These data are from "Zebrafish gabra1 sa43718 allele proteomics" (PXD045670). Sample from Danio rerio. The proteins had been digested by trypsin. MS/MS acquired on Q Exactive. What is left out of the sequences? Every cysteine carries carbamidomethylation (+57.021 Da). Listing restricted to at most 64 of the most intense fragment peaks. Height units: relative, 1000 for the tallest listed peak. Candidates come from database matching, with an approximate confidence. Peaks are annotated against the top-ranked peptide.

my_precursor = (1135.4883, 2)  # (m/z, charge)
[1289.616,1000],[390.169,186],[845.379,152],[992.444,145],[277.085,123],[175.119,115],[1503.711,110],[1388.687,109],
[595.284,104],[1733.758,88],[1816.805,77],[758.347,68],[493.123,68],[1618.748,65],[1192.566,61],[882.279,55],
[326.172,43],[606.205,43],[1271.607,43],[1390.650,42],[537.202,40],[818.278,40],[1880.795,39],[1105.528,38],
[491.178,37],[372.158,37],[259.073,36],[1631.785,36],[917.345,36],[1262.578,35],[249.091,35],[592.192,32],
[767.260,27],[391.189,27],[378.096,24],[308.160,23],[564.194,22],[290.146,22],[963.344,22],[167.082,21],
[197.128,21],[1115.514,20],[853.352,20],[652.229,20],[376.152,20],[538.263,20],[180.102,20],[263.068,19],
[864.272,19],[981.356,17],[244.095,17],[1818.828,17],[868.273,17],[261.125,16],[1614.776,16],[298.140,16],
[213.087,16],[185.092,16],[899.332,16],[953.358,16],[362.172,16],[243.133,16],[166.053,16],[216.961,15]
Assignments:
m/z 175.119: y1
m/z 290.146: y2
m/z 391.189: y3
m/z 538.263: y4
m/z 595.284: y5
m/z 758.347: y6
m/z 845.379: y7
m/z 992.444: y8
m/z 1105.528: y9
m/z 1192.566: y10
m/z 1289.616: y11
m/z 1388.687: y12
m/z 1503.711: y13
m/z 1618.748: y14
m/z 1733.758: y15
m/z 1880.795: y16
m/z 277.085: b2
m/z 390.169: b3
m/z 537.202: b4
m/z 652.229: b5
m/z 767.260: b6
m/z 882.279: b7
m/z 981.356: b8
m/z 1271.607: y11-H2O
m/z 1816.805: y16-CH4SO
m/z 213.087: b2-CH4SO
m/z 259.073: b2-H2O
m/z 326.172: b3-CH4SO
m/z 372.158: b3-H2O
m/z 864.272: b7-H2O
m/z 963.344: b8-H2O
m/z 249.091: a2
m/z 362.172: a3
m/z 953.358: a8
m/z 167.082: PS-H2O internal
m/z 185.092: PS internal
m/z 197.128: VP internal
m/z 243.133: EI internal
m/z 261.125: IM[Oxidation] internal
m/z 263.068: M[Oxidation]D internal
m/z 376.152: IM[Oxidation]D internal
m/z 378.096: M[Oxidation]DD internal
m/z 491.178: IM[Oxidation]DD internal
m/z 493.123: M[Oxidation]DDD internal
Likeliest peptide: M[Oxidation]EIM[Oxidation]DDDVPSLFSYGFTDR, 0.99
PTMs: oxidation on M1 and oxidation on M4
Theoretical neutral mass: 2268.9555 Da
Intensity explained: 87%
Backbone bonds with an ion: 17 of 18
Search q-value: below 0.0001
Protein match: Beta-crystallin B1 (crybb1l1, E7F8M1)
Position in protein: 135-153
Species: Danio rerio
Order not shown by the fragments: M1-E2